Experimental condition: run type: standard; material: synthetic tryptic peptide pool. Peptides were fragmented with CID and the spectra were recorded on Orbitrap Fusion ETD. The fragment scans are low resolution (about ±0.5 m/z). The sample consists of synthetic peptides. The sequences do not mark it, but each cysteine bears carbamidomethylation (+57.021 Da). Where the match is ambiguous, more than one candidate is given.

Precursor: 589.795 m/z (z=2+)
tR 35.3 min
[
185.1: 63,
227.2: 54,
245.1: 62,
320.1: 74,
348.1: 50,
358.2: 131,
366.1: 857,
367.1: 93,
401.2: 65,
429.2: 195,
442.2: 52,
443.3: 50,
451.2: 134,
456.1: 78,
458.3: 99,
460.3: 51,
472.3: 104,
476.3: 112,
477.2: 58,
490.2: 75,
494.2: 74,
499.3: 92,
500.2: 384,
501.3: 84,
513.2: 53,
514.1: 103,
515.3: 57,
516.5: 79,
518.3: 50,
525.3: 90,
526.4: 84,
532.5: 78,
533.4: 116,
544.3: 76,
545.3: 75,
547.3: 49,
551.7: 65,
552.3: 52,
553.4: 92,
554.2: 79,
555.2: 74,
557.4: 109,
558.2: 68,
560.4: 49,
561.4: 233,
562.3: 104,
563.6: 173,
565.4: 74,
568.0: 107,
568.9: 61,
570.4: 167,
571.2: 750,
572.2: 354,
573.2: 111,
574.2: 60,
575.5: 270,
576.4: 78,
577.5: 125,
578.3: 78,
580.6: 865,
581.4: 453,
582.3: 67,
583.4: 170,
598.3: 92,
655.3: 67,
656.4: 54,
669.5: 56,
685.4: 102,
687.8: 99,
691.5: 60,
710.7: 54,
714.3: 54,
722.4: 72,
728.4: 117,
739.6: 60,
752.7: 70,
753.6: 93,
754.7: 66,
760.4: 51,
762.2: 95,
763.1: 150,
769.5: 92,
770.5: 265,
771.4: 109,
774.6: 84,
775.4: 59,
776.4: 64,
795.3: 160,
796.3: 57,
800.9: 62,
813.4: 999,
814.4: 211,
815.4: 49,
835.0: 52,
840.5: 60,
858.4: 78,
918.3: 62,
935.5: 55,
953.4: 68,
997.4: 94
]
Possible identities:
* SHLIFSQPSY, almost certain
Mods: none
Formula: C55H79N13O16
Theoretical neutral mass: 1177.5768 Da
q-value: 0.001
Cleavage: one end was not made by the enzyme
Residues whose order the peaks leave open: S1-I4, P8-S9
Fragment annotation: 320.1 is b3-H2O, 348.1 is y3-H2O, 366.1 is y3, 367.1 is y3 iso1, 451.2 is b4, 494.2 is y4, 580.6 is prec-H2O++, 598.3 is b5, 685.4 is b6, 728.4 is y6, 795.3 is b7-H2O, 813.4 is b7, 814.4 is b7 iso1, 997.4 is b9